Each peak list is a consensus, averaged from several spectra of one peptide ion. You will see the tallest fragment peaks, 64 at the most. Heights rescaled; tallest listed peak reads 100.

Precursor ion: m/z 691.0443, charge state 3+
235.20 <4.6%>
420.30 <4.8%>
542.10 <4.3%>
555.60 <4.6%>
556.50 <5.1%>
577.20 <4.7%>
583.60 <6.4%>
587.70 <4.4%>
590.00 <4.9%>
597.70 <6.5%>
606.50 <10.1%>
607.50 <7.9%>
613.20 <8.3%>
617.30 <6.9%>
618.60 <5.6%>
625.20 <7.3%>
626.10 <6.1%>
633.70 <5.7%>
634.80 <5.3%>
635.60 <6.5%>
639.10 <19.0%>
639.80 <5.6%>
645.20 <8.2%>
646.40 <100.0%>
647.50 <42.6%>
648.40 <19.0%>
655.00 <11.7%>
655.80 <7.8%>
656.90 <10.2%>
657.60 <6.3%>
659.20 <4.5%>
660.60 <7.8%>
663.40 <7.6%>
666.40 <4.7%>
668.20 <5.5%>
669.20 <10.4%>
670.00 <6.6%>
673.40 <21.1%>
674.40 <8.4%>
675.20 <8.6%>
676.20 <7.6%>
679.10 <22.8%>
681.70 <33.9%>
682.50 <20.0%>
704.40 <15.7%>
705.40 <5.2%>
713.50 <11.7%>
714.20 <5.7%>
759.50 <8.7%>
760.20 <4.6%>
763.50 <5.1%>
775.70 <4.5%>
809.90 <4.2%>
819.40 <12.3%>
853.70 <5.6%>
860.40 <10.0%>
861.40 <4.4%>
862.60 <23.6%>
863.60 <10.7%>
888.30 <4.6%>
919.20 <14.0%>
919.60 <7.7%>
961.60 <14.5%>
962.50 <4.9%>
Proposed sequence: YALSSLKPHLTTIPETSGR (firm)
Molecular formula: C92H151N25O29 | Bonds covered: 10 of 18 | Order taken from the database: Y1-A2, L6-K7, P8-L10, P14-E15, T16-R19
Marked peaks:
235.20 <4.6%> b2
420.30 <4.8%> y4
542.10 <4.3%> ?
555.60 <4.6%> ?
556.50 <5.1%> ?
577.20 <4.7%> ?
583.60 <6.4%> ?
587.70 <4.4%> ?
590.00 <4.9%> ?
597.70 <6.5%> ?
606.50 <10.1%> y11++ or b11++
607.50 <7.9%> ?
613.20 <8.3%> y17+++
617.30 <6.9%> ?
618.60 <5.6%> ?
625.20 <7.3%> ?
626.10 <6.1%> ?
633.70 <5.7%> ?
634.80 <5.3%> ?
635.60 <6.5%> ?
639.10 <19.0%> ?
639.80 <5.6%> ?
645.20 <8.2%> ?
646.40 <100.0%> y6
647.50 <42.6%> y6 isotope
648.40 <19.0%> ?
655.00 <11.7%> y12++
655.80 <7.8%> ?
656.90 <10.2%> b12++
657.60 <6.3%> ?
659.20 <4.5%> ?
660.60 <7.8%> ?
663.40 <7.6%> ?
666.40 <4.7%> ?
668.20 <5.5%> ?
669.20 <10.4%> ?
670.00 <6.6%> ?
673.40 <21.1%> ?
674.40 <8.4%> ?
675.20 <8.6%> ?
676.20 <7.6%> ?
679.10 <22.8%> ?
681.70 <33.9%> ?
682.50 <20.0%> ?
704.40 <15.7%> b13-H2O++
705.40 <5.2%> ?
713.50 <11.7%> b13++
714.20 <5.7%> ?
759.50 <8.7%> y7
760.20 <4.6%> ?
763.50 <5.1%> b7
775.70 <4.5%> y14++
809.90 <4.2%> ?
819.40 <12.3%> y15++
853.70 <5.6%> ?
860.40 <10.0%> y8
861.40 <4.4%> y8 isotope
862.60 <23.6%> y16++
863.60 <10.7%> ?
888.30 <4.6%> ?
919.20 <14.0%> y17++
919.60 <7.7%> ?
961.60 <14.5%> y9
962.50 <4.9%> y9 isotope

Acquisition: The sample originates from Schizosaccharomyces pombe. Ion dissociation was performed by CID. Fragment m/z values are accurate only to about 0.5.